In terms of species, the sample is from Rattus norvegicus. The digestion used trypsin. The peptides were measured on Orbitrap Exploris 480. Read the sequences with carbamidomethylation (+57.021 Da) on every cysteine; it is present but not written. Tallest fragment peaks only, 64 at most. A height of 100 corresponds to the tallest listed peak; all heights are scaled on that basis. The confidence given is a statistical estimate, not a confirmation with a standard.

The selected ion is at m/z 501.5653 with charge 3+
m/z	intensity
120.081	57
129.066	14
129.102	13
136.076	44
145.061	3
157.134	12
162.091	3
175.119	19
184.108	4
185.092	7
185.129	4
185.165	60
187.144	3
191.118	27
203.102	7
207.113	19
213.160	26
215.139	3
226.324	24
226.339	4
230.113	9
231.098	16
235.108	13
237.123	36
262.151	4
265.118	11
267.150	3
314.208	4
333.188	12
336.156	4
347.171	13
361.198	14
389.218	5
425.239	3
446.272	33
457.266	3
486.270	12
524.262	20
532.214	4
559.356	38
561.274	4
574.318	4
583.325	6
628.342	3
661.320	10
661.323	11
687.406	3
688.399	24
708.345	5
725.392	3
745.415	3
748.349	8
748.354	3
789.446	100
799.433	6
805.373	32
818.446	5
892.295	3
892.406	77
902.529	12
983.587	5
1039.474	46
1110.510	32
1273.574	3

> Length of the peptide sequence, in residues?
13 amino acid residues.

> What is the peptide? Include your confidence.
GATYAFSGSHYWR
Confidence: secure
Could also be: none

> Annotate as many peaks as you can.
imm F = 120.08, b2 = 129.07, imm Y = 136.08, y1 = 175.12, b3 = 230.11, internal-ATY = 336.16, y2 = 361.20, y3 = 524.26, y4 = 661.32, y5 = 748.35, y6 = 805.37, y7 = 892.41, y8 = 1039.47, y9 = 1110.51, y10 = 1273.57
Another precursor seems to contribute: VLTEIIASR [z=2] - b2 = 213.16, y2 = 262.15, b3 = 314.21, y3 = 333.19, y4 = 446.27, y5 = 559.36, y6 = 688.40, y7 = 789.45, y8 = 902.53